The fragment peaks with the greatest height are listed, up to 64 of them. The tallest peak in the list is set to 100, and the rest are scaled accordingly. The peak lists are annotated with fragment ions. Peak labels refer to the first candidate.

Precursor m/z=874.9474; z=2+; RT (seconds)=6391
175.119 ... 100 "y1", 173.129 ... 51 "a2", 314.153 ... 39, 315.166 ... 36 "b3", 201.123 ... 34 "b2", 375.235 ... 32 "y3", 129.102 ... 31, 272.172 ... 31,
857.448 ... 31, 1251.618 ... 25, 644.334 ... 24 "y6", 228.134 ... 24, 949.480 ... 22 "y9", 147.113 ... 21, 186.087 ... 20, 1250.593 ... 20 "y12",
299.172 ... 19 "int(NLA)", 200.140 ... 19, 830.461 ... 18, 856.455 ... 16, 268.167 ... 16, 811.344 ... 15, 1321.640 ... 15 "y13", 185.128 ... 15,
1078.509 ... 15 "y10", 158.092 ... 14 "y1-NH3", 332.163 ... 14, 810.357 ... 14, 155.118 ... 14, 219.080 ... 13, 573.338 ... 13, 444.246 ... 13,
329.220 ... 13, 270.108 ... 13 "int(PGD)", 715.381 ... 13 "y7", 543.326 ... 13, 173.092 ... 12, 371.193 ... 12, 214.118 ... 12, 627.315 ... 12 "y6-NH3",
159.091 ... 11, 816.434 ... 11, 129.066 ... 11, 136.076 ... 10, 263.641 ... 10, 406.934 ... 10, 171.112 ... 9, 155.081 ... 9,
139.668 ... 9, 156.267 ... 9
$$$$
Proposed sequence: TVNLAATESFAPGDTVR
How sure: near certain, 99%
Runners-up: none found
PTMs: none
Molecular formula: C75H121N21O27
Calculated mass: 1747.8741 Da
Bond coverage: 10 of 16
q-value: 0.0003
Peptide ends: one end was not made by the enzyme
Order not fixed by the main ion series: T1-V2, A6-T7, S9-F10, P12-D14, T15-V16

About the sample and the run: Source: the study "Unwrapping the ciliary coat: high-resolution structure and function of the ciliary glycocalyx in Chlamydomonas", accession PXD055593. Sampled organism(s): Chlamydomonas reinhardtii. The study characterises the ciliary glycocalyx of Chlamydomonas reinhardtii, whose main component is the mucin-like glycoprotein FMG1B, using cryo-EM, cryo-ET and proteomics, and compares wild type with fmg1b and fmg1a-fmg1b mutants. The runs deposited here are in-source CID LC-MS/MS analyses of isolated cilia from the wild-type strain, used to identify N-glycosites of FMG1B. Conditions of this sample: strain: M32; genotype: wild type; material: isolated cilia. The proteins were cleaved with trypsin. Fragmentation was carried out by HCD, with Q Exactive HF as the instrument.